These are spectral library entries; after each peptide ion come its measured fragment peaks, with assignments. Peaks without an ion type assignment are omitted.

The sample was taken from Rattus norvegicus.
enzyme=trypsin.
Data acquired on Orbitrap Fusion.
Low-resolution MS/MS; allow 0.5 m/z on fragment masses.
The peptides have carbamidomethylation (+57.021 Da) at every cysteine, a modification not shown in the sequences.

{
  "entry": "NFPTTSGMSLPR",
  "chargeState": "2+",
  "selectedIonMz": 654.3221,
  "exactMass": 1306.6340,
  "peak_list": [[120.3, 39, "imm(F)"], [175.1, 27, "y1"], [234.1, 100, "a2"], [272.2, 14, "y2"], [385.3, 12, "y3"], [472.3, 9, "y4"], [603.2, 11, "y5"], [660.4, 28, "y6"], [661.3, 8, "y6 iso1"], [747.3, 34, "y7"], [748.3, 13, "y7 iso1"], [819.4, 18, "b8-17"], [848.4, 49, "y8"], [849.4, 22, "y8 iso1"], [949.5, 45, "y9"], [950.5, 19, "y9 iso1"], [1046.6, 80, "y10"], [1047.5, 26, "y10 iso1"]]
}
Assignment confidence: almost certain

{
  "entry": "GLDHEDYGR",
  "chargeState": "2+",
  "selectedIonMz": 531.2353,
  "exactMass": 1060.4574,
  "peak_list": [[136.1, 72, "imm(Y)"], [143.1, 100, "a2"], [171.0, 42, "b2"], [175.1, 82, "y1"], [286.0, 23, "b3"], [388.6, 62, "y6^2"], [395.3, 90, "y3"], [510.1, 23, "y4"], [639.3, 55, "y5"], [776.5, 34, "y6"], [891.5, 28, "y7"]]
}
Assignment confidence: almost certain

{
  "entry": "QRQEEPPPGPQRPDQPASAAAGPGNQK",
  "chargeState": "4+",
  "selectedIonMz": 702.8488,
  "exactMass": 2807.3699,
  "peak_list": [[258.1, 13, "y2-17"], [384.8, 24, "b6^2"], [413.2, 8, "b3"], [433.5, 17, "b7^2"], [446.3, 11, "y4"], [526.3, 14, "y5-17"], [542.4, 22, "b4"], [543.3, 29, "y5"], [600.4, 36, "y6"], [601.3, 9, "y6 iso1"], [653.4, 12, "b5-18 or y7-18"], [654.3, 19, "b5-17 or y7-17"], [671.4, 78, "y7 or b5"], [807.1, 87, "b14^2"], [847.3, 8, "y17^2"], [871.3, 100, "b15^2"], [900.5, 13, "y10"], [972.7, 29, "y20^2"], [989.6, 12, "b18-18^2"], [1021.1, 15, "y21^2"]]
}
Assignment confidence: almost certain

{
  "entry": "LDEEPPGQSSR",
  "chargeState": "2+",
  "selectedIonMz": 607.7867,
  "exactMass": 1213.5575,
  "peak_list": [[157.1, 7, "y1-18"], [175.1, 14, "y1"], [212.2, 6, "b2-17"], [229.2, 32, "b2"], [358.2, 13, "b3"], [364.8, 34, "y7^2"], [534.3, 23, "y5"], [631.3, 50, "y6"], [632.4, 9, "y6 iso1"], [728.4, 100, "y7"], [729.3, 15, "y7 iso1"], [857.4, 14, "y8"], [986.5, 18, "y9"]]
}
Assignment confidence: almost certain